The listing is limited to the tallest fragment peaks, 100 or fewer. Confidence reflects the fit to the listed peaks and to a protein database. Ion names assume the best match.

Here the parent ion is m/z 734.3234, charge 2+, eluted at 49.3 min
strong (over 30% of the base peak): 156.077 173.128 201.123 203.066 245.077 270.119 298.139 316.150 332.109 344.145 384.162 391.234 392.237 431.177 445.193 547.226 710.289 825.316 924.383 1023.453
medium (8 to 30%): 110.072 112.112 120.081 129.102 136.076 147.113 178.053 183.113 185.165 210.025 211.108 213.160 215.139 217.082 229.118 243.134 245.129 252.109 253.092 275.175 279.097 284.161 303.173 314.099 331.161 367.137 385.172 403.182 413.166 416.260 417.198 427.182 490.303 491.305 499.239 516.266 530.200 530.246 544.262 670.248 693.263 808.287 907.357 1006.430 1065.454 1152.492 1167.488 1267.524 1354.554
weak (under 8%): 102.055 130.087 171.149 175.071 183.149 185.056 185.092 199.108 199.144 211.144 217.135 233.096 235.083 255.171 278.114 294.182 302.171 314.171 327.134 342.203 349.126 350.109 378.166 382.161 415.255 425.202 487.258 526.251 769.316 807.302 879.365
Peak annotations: 156.077 is y1 +H; 270.119 is y2 +N; 384.162 is y3 +N; 547.226 is y4 +Y; 710.289 is y5 +Y; 825.316 is y6 +D; 924.383 is y7 +V; 1023.453 is y8 +V; 1152.492 is y9 +E; 1267.524 is y10 +D; 1354.554 is y11 +S; 201.123 is b2 +IS; 316.150 is b3 +D; 445.193 is b4 +E; 544.262 is b5 +V; 252.109 is y2-H2O; 253.092 is y2-NH3; 367.137 is y3-NH3; 530.200 is y4-NH3; 693.263 is y5-NH3; 807.302 is y6-H2O; 808.287 is y6-NH3; 907.357 is y7-NH3; 1006.430 is y8-NH3; 183.113 is b2-H2O; 298.139 is b3-H2O; 427.182 is b4-H2O; 526.251 is b5-H2O; 173.128 is a2; 417.198 is a4; 516.266 is a5; 171.149 is internal VV-CO; 175.071 is internal SD-CO; 185.056 is internal SD-H2O; 199.144 is internal VV; 203.066 is internal SD; 211.108 is internal EV-H2O; 217.082 is internal DE-CO; 229.118 is internal EV; 245.077 is internal DE; 278.114 is internal YN; 279.097 is internal DY; 314.099 is internal SDE-H2O; 314.171 is internal VVD; 327.134 is internal YY; 332.109 is internal SDE; 344.145 is internal DEV; 378.166 is internal VDY; 431.177 is internal SDEV; 102.055 is E immonium; 110.072 is H immonium; 136.076 is Y immonium
Proposed sequence: ISDEVVDYYNNH, confident
Calculated mass: 1466.6314 Da; Error: +0.6 ppm; Backbone bonds with an ion: 11 of 11; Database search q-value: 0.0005; Protein's organism: Porites lobata; Residues the ladder does not order: none

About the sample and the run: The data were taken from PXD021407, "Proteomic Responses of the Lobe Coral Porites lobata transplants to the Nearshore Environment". organism=Porites lobata. Sample conditions: material: coral fragment; extract: host S9 post-mitochondrial protein fraction, tryptic digest. Proteolysis was carried out with trypsin. Instrument: Q Exactive, HCD.